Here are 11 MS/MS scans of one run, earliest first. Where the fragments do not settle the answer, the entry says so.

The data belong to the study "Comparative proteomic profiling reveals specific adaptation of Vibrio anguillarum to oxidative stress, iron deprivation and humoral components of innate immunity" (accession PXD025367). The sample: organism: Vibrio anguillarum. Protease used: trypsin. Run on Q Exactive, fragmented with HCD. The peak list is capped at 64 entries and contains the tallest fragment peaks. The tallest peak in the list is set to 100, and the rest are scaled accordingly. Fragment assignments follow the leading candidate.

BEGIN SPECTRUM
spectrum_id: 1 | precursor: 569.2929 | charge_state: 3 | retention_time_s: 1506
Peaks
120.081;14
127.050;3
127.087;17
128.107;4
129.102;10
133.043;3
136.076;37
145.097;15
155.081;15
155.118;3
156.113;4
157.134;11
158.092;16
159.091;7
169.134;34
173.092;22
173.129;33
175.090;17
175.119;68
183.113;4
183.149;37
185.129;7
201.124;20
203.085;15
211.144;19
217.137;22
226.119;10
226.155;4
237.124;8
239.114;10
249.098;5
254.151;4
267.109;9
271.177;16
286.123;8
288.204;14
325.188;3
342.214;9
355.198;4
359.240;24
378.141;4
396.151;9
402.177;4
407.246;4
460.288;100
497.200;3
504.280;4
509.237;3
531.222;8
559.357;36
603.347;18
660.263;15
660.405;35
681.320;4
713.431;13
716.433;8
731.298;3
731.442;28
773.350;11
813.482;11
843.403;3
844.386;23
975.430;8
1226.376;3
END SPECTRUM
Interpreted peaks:
- 175.119: y1
- 288.204: y2
- 359.240: y3
- 460.288: y4
- 559.357: y5
- 660.405: y6
- 731.442: y7
- 402.177: b3
- 531.222: b4
- 660.263: b5
- 773.350: b6
- 844.386: b7
- 975.430: b8
- 158.092: y1-NH3
- 271.177: y2-NH3
- 342.214: y3-NH3
- 713.431: y7-H2O
- 237.124: a2
- 145.097: internal AT-CO
- 155.081: internal AT-H2O
- 157.134: internal IA-CO
- 173.092: internal AT
- 173.129: internal TV-CO
- 175.090: internal AM-CO
- 183.113: internal TV-H2O
- 185.129: internal IA
- 201.124: internal TV
- 203.085: internal AM
- 239.114: internal TH
- 267.109: internal HQ[Deamidated]
- 378.141: internal HQ[Deamidated]E-H2O
- 396.151: internal HQ[Deamidated]E
- 497.200: internal THQ[Deamidated]E
- 509.237: internal HQ[Deamidated]EI
- 136.076: imm. Y
Ranked matches:
1. YTHQ[Deamidated]EIAMATVTALR, 99%
Elemental formula: C74H120N20O24S | Precursor neutral mass: 1704.857 Da

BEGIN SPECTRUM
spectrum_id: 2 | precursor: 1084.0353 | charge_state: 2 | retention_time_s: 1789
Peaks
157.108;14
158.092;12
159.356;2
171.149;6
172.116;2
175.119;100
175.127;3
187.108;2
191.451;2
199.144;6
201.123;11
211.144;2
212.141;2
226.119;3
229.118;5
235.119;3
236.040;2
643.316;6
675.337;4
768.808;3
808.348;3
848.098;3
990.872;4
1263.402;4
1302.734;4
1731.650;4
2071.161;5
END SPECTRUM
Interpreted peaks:
- 175.119: y1
- 675.337: y6
- 643.316: b7
- 157.108: y1-H2O
- 158.092: y1-NH3
- 187.108: internal SV
- 201.123: internal IS
- 229.118: internal DI
Ranked matches:
1. RGTGGVDTASVGGIFDISNADR picked at isotope +2, 60%
Precursor neutral mass: 2166.056 Da (M+2 peak)

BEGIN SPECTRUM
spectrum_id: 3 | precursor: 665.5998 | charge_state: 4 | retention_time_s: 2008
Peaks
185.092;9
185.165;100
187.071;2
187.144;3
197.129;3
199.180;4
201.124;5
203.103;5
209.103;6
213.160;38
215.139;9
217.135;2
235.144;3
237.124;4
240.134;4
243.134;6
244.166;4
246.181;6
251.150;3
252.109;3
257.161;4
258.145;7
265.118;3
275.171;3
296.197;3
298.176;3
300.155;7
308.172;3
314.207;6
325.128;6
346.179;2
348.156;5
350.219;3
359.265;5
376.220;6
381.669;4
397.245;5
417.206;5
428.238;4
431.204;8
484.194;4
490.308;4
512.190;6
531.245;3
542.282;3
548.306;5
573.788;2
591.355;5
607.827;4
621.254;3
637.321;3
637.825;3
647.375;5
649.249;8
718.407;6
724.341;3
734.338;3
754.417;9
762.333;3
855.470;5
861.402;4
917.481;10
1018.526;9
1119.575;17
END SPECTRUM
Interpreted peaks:
- 275.171: y2
- 376.220: y3
- 548.306: y5
- 647.375: y6
- 718.407: y7
- 855.470: y8
- 428.238: y8^2
- 213.160: b2
- 350.219: b3
- 724.341: b6
- 861.402: b7
- 431.204: b7^2
- 637.321: b11^2
- 257.161: y2-H2O
- 258.145: y2-NH3
- 185.165: a2
- 187.071: internal EG
- 201.124: internal TV
- 209.103: internal HA
- 215.139: internal IE-CO
- 243.134: internal IE
- 251.150: internal IH
- 300.155: internal IEG
- 308.172: internal VHA
- 512.190: internal HD[Dehydrated]NY
- 637.825: b11^2 13C
Ranked matches:
1. VIHD[Dehydrated]NYHIIEGLMSTVHAVTATQK, 35%
Precursor neutral mass: 2658.370 Da

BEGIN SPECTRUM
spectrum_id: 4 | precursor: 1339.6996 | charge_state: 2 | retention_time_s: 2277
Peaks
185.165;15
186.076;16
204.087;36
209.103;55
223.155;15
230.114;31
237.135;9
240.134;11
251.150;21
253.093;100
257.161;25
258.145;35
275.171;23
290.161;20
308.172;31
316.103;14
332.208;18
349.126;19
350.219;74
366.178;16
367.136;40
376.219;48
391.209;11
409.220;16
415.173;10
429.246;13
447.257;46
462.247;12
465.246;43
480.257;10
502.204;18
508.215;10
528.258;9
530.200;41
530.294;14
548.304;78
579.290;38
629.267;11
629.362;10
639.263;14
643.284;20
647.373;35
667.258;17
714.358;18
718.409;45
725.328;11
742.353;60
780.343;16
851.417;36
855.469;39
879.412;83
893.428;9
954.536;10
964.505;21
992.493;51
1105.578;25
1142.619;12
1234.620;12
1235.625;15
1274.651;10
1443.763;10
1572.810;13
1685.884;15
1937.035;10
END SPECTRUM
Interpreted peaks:
- 275.171: y2
- 376.219: y3
- 447.257: y4
- 548.304: y5
- 647.373: y6
- 718.409: y7
- 855.469: y8
- 954.536: y9
- 1142.619: y11
- 1443.763: y14
- 1572.810: y15
- 1685.884: y16
- 350.219: b3
- 465.246: b4
- 579.290: b5
- 742.353: b6
- 879.412: b7
- 992.493: b8
- 1105.578: b9
- 1234.620: b10
- 257.161: y2-H2O
- 258.145: y2-NH3
- 429.246: y4-H2O
- 530.294: y5-H2O
- 629.362: y6-H2O
- 332.208: b3-H2O
- 725.328: b6-NH3
- 185.165: a2
- 714.358: a6
- 851.417: a7
- 964.505: a8
- 209.103: internal HA
- 223.155: internal IH-CO
- 230.114: internal TQ
- 237.135: internal VH
- 251.150: internal IH
- 253.093: internal HD
- 308.172: internal VHA
- 366.178: internal IHD
- 367.136: internal HDN
- 409.220: internal TVHA
- 415.173: internal NYH
- 528.258: internal NYHI
- 530.200: internal HDNY
- 1235.625: b10 13C
Ranked matches:
1. VIHDNYHIIEGLMSTVHAVTATQK picked at isotope +1, 99%
Elemental formula: C118H189N33O36S | Precursor neutral mass: 2677.385 Da (M+1 peak)

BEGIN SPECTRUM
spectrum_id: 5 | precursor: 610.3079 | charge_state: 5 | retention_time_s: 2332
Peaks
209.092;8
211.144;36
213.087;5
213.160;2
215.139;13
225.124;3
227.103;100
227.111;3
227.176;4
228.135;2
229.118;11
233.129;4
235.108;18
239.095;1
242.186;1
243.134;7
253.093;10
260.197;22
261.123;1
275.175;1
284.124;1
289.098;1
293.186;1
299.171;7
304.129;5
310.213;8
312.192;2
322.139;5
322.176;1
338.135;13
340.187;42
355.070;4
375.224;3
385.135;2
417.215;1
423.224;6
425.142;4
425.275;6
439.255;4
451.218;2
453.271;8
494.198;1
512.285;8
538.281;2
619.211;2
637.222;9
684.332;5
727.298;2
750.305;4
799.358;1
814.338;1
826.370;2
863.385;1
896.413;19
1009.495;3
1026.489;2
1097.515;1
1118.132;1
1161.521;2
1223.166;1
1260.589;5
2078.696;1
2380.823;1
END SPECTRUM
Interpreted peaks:
- 260.197: y2
- 375.224: y3
- 512.285: y4
- 684.332: y6
- 799.358: y7
- 896.413: y8
- 1009.495: y9
- 235.108: b2
- 322.139: b3
- 1161.521: b10
- 1260.589: b11
- 242.186: y2-H2O
- 304.129: b3-H2O
- 417.215: b4-H2O
- 310.213: internal IVP
- 322.176: internal PEI-H2O
- 340.187: internal PEI
- 385.135: internal PDGD
- 425.142: internal DGDH
- 439.255: internal PIVE
- 453.271: internal PEIL
- 637.222: internal PDGDHD
Ranked matches:
1. YASIC[Carbamidomethyl]QMHGIVPIVEPEILPDGDHDLK picked at isotope +1, 90%
Elemental formula: C135H212N34O42S2 | Precursor neutral mass: 3046.503 Da (M+1 peak)

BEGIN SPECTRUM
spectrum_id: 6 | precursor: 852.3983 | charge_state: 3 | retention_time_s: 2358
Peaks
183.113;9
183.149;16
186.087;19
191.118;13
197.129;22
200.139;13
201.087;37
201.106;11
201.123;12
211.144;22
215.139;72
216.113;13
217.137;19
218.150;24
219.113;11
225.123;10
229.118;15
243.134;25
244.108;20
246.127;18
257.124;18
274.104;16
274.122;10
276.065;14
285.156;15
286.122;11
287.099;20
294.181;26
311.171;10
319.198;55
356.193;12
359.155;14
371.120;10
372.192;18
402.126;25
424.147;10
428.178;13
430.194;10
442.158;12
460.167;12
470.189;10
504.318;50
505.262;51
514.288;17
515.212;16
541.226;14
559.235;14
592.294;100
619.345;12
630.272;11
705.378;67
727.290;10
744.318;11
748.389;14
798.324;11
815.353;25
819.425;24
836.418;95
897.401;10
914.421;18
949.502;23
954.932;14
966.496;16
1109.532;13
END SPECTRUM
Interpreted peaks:
- 218.150: y2
- 319.198: y3
- 505.262: y5
- 592.294: y6
- 705.378: y7
- 201.087: b2
- 460.167: b5
- 559.235: b6
- 630.272: b7
- 744.318: b8
- 815.353: b9
- 914.421: b10
- 200.139: y2-H2O
- 201.123: y2-NH3
- 216.113: y4-NH3^2
- 442.158: b5-H2O
- 541.226: b6-H2O
- 727.290: b8-NH3
- 798.324: b9-NH3
- 897.401: b10-NH3
- 257.124: internal ANA
- 274.104: internal EGS
- 285.156: internal VAN
- 287.099: internal DGN
- 356.193: internal VANA
- 359.155: internal GSDV
- 402.126: internal DGND
Ranked matches:
1. AEGSDVANAVLDGNDC[Carbamidomethyl]IM[Oxidation]LSGETAK picked at isotope +2, 85%
Elemental formula: C102H169N29O43S2 | Precursor neutral mass: 2554.173 Da (M+2 peak)

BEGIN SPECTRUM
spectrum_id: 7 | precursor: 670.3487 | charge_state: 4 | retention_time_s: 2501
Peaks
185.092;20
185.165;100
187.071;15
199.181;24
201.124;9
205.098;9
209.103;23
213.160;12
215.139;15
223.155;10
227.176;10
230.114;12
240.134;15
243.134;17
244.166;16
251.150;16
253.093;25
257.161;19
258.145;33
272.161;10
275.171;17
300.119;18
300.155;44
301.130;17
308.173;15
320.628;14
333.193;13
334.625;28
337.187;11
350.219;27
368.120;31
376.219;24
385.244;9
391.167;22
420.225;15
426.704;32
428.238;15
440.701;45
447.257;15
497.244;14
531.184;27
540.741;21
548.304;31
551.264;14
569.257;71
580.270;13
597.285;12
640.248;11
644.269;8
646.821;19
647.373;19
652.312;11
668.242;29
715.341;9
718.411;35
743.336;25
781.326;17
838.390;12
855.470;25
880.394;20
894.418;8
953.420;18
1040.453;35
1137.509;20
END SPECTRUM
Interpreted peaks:
- 275.171: y2
- 376.219: y3
- 447.257: y4
- 548.304: y5
- 647.373: y6
- 718.411: y7
- 855.470: y8
- 428.238: y8^2
- 213.160: b2
- 350.219: b3
- 580.270: b5
- 743.336: b6
- 880.394: b7
- 440.701: b7^2
- 497.244: b8^2
- 646.821: b11^2
- 257.161: y2-H2O
- 258.145: y2-NH3
- 185.165: a2
- 715.341: a6
- 272.161: internal AVT
- 300.155: internal IEG
- 308.173: internal VHA
- 368.120: internal HDN[Deamidated]
- 531.184: internal HDN[Deamidated]Y
Ranked matches:
1. VIHDN[Deamidated]YHIIEGLMSTVHAVTATQK, 95%
Elemental formula: C118H188N32O37S | Precursor neutral mass: 2677.366 Da

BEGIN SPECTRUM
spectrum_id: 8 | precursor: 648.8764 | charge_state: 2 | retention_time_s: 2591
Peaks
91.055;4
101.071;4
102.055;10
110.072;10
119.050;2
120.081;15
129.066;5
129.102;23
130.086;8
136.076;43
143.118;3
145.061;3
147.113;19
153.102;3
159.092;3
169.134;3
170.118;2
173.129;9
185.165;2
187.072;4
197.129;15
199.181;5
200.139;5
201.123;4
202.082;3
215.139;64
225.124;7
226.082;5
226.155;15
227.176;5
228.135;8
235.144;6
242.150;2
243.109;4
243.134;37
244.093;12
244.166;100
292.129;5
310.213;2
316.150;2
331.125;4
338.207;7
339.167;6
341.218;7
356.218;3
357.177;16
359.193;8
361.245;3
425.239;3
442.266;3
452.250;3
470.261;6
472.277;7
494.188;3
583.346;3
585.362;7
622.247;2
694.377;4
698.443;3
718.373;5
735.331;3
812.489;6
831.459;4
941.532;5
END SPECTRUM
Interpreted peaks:
- 147.113: y1
- 244.166: y2
- 359.193: y3
- 472.277: y4
- 585.362: y5
- 698.443: y6
- 812.489: y7
- 941.532: y8
- 243.134: b2
- 356.218: b3
- 129.102: y1-H2O
- 130.086: y1-NH3
- 226.155: y2-H2O
- 225.124: b2-H2O
- 338.207: b3-H2O
- 694.377: b6-H2O
- 102.055: a1
- 215.139: a2
- 199.181: internal LL-CO
- 200.139: internal NL-CO
- 227.176: internal LL
- 228.135: internal NL
- 244.093: internal Q[Deamidated]N
- 341.218: internal NLI
- 357.177: internal LQ[Deamidated]N
- 470.261: internal LLQ[Deamidated]N
Ranked matches:
1. ELLQ[Deamidated]NLILDPK, 98%
Elemental formula: C59H101N13O19 | Precursor neutral mass: 1295.738 Da

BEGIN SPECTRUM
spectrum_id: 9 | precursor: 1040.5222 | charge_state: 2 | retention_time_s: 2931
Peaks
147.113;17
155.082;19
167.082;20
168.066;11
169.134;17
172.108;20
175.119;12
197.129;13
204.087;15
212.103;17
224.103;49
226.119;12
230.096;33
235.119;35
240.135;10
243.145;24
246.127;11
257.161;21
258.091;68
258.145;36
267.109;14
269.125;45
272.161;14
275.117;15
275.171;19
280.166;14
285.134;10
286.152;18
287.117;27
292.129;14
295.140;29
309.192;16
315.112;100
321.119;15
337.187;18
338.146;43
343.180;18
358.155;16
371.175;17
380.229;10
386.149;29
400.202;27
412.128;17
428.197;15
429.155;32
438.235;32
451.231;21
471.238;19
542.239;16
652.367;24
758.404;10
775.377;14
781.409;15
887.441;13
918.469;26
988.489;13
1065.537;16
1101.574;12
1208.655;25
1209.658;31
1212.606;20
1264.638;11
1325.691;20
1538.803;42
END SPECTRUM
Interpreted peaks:
- 147.113: y1
- 275.171: y2
- 438.235: y3
- 652.367: y5
- 781.409: y6
- 918.469: y7
- 1065.537: y8
- 1212.606: y9
- 1325.691: y10
- 1538.803: y13
- 269.125: b3
- 429.155: b4
- 542.239: b5
- 257.161: y2-H2O
- 258.145: y2-NH3
- 315.112: internal GPC[Carbamidomethyl]
- 371.175: internal PC[Carbamidomethyl]I
- 428.197: internal GPC[Carbamidomethyl]I
Ranked matches:
1. [Carbamyl]-AGPC[Carbamidomethyl]IGGVIFFHETLYQK, 90%
Elemental formula: C96H142N24O26S | Precursor neutral mass: 2079.030 Da

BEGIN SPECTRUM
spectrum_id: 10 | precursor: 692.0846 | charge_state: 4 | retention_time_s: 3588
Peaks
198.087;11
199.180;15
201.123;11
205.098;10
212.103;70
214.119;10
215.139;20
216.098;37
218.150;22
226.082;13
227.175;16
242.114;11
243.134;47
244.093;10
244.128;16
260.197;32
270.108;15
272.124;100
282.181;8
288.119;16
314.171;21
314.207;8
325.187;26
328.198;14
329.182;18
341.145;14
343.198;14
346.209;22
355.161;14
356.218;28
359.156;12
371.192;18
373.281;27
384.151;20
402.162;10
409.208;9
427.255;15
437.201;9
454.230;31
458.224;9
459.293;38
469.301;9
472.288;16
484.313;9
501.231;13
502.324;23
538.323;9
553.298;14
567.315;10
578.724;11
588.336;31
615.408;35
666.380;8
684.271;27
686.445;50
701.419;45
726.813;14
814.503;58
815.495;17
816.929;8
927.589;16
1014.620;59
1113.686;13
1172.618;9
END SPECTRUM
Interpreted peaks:
- 260.197: y2
- 373.281: y3
- 502.324: y4
- 615.408: y5
- 686.445: y6
- 815.495: y7
- 1172.618: y10
- 288.119: b3
- 402.162: b4
- 501.231: b5
- 484.313: y4-H2O
- 270.108: b3-H2O
- 384.151: b4-H2O
- 226.082: internal EGG-H2O
- 244.093: internal EGG
- 314.171: internal EAL
- 325.187: internal PNI
- 356.218: internal ILE
- 427.255: internal ALEL
- 469.301: internal LELL
- 567.315: internal PNILE
Ranked matches:
1. DATNVGDEGGFAPNILENNEALELLK + a sodium ion in place of a proton (+21.982 Da) (site open), 40%
Precursor neutral mass: 2764.309 Da

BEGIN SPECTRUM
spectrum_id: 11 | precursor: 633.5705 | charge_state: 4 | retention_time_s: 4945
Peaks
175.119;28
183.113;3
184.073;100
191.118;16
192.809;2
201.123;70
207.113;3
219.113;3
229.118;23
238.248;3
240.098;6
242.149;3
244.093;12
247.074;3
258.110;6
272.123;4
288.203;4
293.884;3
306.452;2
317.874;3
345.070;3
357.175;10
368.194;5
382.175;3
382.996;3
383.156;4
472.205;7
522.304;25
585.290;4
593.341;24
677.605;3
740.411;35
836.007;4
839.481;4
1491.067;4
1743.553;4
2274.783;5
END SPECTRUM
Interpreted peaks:
- 175.119: y1
- 288.203: y2
- 522.304: y4
- 593.341: y5
- 740.411: y6
- 839.481: y7
- 229.118: b2
- 357.175: b3
- 472.205: b4
- 585.290: b5
- 201.123: a2
- 191.118: internal FA-CO
- 219.113: internal FA
- 240.098: internal EQ-H2O
- 242.149: internal IQ
- 244.093: internal QD
- 258.110: internal EQ
- 272.123: internal GVD
Ranked matches:
1. DIQDLQFGVEQGVDM[Oxidation]VFASFIR picked at isotope +1, 85%
Elemental formula: C113H172N28O36S | Precursor neutral mass: 2530.253 Da (M+1 peak)